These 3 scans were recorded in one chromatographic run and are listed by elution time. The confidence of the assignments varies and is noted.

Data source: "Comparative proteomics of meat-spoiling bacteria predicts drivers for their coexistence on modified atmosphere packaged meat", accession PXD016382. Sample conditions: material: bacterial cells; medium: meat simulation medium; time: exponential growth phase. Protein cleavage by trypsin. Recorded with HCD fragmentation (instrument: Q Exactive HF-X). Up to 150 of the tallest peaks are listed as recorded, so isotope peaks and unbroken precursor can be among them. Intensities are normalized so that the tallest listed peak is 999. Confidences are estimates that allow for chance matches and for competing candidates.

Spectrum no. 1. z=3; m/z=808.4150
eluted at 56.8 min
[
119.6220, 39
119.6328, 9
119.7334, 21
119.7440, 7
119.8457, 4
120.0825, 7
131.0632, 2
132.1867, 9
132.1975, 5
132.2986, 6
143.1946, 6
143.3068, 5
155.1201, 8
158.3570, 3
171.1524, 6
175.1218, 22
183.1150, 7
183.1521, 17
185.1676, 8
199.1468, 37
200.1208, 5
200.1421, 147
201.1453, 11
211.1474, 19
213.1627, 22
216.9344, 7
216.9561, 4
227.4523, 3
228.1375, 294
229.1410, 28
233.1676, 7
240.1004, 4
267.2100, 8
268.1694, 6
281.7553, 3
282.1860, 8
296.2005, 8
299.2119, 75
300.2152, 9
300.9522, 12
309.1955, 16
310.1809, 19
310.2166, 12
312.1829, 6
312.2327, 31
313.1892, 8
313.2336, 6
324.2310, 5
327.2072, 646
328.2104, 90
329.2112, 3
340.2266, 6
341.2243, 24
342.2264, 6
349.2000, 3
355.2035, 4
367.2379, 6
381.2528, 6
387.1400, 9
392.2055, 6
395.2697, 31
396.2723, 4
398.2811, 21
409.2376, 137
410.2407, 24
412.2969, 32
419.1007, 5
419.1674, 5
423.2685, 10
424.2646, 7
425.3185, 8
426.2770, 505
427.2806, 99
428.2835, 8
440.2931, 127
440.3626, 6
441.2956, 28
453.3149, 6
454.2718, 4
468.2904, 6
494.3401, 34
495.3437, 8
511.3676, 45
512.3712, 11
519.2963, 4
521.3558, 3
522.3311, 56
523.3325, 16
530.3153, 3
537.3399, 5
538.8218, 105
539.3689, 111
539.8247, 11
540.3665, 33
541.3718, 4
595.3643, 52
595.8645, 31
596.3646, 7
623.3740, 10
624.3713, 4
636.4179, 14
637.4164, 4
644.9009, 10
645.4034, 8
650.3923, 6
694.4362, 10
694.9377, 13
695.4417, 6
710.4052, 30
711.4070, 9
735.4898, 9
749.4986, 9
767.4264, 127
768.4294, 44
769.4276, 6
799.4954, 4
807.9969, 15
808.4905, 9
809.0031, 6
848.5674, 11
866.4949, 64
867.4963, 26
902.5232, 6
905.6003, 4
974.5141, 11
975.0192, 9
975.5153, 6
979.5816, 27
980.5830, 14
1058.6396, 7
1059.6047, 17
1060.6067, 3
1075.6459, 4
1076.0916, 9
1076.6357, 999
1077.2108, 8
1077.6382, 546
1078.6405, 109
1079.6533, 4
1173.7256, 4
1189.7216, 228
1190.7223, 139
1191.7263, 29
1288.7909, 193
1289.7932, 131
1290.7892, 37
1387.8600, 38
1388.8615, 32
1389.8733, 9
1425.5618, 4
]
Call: not identified
Measured neutral mass: 2422.223 Da

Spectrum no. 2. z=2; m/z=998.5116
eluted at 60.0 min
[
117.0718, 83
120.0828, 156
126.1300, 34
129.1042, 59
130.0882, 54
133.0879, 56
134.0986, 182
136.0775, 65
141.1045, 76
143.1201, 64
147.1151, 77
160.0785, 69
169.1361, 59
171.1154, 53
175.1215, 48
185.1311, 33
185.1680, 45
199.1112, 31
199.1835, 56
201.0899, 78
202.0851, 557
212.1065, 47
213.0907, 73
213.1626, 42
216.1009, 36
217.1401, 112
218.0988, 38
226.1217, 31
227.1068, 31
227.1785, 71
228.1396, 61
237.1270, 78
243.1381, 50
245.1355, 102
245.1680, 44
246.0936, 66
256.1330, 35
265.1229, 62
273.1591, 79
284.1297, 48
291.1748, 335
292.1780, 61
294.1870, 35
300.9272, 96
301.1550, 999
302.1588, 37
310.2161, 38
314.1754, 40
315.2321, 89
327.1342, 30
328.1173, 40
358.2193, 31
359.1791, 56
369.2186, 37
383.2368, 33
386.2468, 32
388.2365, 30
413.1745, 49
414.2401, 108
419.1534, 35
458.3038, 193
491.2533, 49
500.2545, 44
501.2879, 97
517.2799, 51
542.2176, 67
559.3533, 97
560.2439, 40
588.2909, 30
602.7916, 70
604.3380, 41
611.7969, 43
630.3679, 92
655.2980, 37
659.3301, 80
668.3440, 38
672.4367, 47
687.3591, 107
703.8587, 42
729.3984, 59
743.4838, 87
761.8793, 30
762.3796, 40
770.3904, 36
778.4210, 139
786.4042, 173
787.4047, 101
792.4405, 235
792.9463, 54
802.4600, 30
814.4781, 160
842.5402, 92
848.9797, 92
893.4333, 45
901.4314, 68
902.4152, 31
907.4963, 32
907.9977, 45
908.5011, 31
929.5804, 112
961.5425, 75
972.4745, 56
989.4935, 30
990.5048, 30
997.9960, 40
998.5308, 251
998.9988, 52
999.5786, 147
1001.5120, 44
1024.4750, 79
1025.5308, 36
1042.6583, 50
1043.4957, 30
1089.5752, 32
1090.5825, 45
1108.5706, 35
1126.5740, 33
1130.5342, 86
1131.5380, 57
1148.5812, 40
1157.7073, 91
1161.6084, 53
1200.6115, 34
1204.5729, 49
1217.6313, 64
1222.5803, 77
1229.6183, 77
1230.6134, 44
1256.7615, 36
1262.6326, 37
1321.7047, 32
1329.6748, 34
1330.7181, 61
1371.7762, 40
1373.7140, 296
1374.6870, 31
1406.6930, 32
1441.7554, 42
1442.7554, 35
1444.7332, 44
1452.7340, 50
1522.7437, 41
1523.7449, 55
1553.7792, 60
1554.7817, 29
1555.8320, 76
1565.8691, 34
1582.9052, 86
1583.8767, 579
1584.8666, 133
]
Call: no reliable match
Measured neutral mass: 1995.009 Da

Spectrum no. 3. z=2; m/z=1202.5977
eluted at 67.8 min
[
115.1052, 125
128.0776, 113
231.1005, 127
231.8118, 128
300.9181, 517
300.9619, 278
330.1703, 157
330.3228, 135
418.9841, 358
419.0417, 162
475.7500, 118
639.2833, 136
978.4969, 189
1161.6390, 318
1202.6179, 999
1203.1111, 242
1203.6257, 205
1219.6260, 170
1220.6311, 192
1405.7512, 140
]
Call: none found
Measured neutral mass: 2403.181 Da